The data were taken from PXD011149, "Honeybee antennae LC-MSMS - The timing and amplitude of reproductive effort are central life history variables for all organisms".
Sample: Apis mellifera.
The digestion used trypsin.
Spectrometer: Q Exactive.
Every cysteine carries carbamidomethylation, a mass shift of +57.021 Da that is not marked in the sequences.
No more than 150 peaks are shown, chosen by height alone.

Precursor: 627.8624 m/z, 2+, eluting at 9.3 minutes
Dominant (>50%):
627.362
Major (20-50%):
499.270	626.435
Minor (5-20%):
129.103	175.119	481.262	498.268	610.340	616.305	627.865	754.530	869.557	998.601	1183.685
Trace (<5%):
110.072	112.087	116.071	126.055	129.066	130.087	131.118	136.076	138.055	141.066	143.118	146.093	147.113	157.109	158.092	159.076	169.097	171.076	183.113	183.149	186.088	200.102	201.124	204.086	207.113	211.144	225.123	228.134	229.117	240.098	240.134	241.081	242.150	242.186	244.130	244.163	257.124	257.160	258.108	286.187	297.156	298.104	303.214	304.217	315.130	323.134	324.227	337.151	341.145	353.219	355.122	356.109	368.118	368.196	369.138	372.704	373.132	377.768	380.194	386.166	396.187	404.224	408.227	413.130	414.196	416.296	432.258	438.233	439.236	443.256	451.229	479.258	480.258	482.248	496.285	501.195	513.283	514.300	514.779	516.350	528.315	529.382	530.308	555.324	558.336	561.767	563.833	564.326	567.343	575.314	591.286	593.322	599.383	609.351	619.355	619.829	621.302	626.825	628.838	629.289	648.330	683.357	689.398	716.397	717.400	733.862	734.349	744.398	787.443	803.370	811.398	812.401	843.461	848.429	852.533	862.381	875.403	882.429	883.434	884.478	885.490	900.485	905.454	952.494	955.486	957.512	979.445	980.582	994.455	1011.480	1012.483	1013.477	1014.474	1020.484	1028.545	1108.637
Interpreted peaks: 175.119 (y1 +R), 303.214 (y2 +K), 416.296 (y3 +L), 529.382 (y4 +I), 754.530 (y6 +KP), 377.768 (y6²⁺), 869.557 (y7 +D), 998.601 (y8 +E), 563.833 (y9²⁺ +Q), 1183.685 (y10 +G), 129.066 (b2 +AG), 257.124 (b3 +Q), 386.166 (b4 +E), 501.195 (b5 +D), 157.109 (y1-H2O), 158.092 (y1-NH3), 286.187 (y2-NH3), 852.533 (y7-NH3), 980.582 (y8-H2O), 1108.637 (y9-H2O), 555.324 (y9-NH3²⁺), 240.098 (b3-NH3), 369.138 (b4-NH3), 619.355 (parent-NH3²⁺), 627.865 (parent²⁺), 315.130 (int GQE), 324.227 (int PIL), 373.132 (int QED), 112.087 (immonium R-NH3), 304.217 (y2 M+1)
First choice: AGQEDKPILKR
Confidence: very high
PTMs: none
Elemental formula: C54H95N17O17
Calculated mass: 1253.7092 Da
Precursor error: +0.8 ppm
Explained intensity: 23%
Cleavages seen: 9 of 10
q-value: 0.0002
Neutral mass: 1253.710 Da
Order not shown by the fragments: K6-P7